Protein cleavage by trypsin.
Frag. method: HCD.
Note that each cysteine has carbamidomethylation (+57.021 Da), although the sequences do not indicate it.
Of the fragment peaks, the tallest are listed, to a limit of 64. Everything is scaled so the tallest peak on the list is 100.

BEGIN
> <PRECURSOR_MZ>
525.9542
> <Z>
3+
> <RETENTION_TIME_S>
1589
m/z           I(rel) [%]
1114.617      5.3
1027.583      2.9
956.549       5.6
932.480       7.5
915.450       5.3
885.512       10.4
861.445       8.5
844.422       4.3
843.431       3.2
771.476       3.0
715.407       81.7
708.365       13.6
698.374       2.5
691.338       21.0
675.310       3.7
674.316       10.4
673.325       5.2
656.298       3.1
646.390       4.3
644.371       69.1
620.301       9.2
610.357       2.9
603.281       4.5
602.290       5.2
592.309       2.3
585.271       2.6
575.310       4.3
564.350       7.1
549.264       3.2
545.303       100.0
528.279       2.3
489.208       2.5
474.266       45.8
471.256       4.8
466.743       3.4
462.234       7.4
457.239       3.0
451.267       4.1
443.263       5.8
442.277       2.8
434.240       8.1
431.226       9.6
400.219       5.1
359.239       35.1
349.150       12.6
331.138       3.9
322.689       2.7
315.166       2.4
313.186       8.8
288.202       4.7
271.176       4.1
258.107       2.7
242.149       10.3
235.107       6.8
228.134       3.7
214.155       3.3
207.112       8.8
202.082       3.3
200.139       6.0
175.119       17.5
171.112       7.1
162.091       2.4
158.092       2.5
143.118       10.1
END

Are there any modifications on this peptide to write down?
Yes, the following: acetylation on K8.

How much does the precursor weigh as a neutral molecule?
In daltons, 1574.841, from (m/z − 1.00728) × 3.

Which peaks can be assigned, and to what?
545.303,y5
715.407,y7
644.371,y6
474.266,y4
359.239,y3
691.338,b7
175.119,y1
349.150,b3
674.316,b7-NH3
885.512,y8
242.149,int(AK[+42.0106])
143.118,imm(K(ac))
431.226,b8++
620.301,b6
313.186,int(AAK[+42.0106])
207.112,a2
861.445,b8
434.240,a4
932.480,b9
462.234,b4
171.112,int(AV)
235.107,b2
200.139,int(NI-CO)
443.263,y8++
956.549,y9
1114.617,y11
915.450,b9-NH3
602.290,b6-H2O
673.325,b7-H2O
400.219,int(SAAK[+42.0106])
288.202,y2
603.281,b6-NH3
844.422,b8-NH3
271.176,y2-NH3
331.138,b3-H2O
228.134,int(NI)
466.743,b9++
214.155,int(AK[+42.0106]-CO)
202.082,int(SN)
843.431,b8-H2O
549.264,b5
457.239,y4-NH3
1027.583,y10
322.689,y6++
258.107,int(ADA)
158.092,y1-NH3
315.166,int(SNI)
528.279,y5-NH3
592.309,a6

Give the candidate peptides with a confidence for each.
FSNISAAK[+42.0106]AVADAIR
Confidence: very strong
Alternative assignments: none in contention

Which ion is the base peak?
m/z 545.303, ion y5, the last 5 residues (ADAIR), charge 1+.

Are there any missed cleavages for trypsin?
No missed cleavages.